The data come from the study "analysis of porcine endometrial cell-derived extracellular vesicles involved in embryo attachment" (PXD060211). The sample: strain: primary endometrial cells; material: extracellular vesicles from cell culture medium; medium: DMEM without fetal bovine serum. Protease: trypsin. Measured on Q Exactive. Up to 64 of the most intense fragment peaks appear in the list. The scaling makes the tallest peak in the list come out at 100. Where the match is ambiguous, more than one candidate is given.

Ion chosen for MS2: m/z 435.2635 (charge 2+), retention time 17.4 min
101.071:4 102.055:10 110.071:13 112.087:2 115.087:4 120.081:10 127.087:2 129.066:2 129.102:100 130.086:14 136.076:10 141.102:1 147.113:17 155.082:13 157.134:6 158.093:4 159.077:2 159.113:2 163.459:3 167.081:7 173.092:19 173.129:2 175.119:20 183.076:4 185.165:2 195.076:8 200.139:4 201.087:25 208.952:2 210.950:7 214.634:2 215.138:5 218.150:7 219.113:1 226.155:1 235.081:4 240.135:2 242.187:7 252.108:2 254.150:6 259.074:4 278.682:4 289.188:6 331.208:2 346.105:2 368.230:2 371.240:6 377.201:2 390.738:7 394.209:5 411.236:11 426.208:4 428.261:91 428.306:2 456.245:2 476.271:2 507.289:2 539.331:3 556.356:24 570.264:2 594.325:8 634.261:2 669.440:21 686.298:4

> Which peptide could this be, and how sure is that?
{"AEIKPGVR": "almost certain, 99%"}

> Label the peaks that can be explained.
175.119 y1, 331.208 y3, 428.261 y4, 214.634 y4^2+, 556.356 y5, 278.682 y5^2+, 669.440 y6, 201.087 b2, 158.093 y1-NH3, 411.236 y4-NH3, 539.331 y5-NH3, 390.738 y7-H2O^2+, 183.076 b2-H2O, 173.092 a2, 127.087 int(PG-CO), 155.082 int(PG), 226.155 int(KP), 242.187 int(IK), 254.150 int(PGV), 102.055 Imm-E, 112.087 Imm-R-NH3

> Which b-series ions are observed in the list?
b2.

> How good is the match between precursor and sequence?
Error in ppm: -0.7 (calculated m/z 435.2638).